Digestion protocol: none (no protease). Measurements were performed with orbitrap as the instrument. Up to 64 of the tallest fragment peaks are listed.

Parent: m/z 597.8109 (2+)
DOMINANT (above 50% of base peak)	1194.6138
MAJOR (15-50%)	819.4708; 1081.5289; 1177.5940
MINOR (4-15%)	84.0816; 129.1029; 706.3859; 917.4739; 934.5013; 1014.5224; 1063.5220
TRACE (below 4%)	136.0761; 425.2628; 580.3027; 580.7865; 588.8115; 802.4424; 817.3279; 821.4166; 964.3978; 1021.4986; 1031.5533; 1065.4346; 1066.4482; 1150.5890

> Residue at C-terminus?
Leucine or isoleucine (L/I).

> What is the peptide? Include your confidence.
YPDTHRHRL
Est. probability: 99%

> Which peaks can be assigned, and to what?
1194.6138,parent
819.4708,y(6)
1063.5220,b(8)
917.4739,y(7)-NH3
1014.5224,y(8)-NH3
934.5013,y(7)
1031.5533,y(8)
425.2628,y(3)
588.8115,parent-H2O^2+
802.4424,y(6)-NH3
136.0761,imm. Y

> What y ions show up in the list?
y3, y6, y7 and y8.

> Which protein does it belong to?
Catalase (CAT, P04040), residues 358 to 366; it is shared, with other genes numbering 1.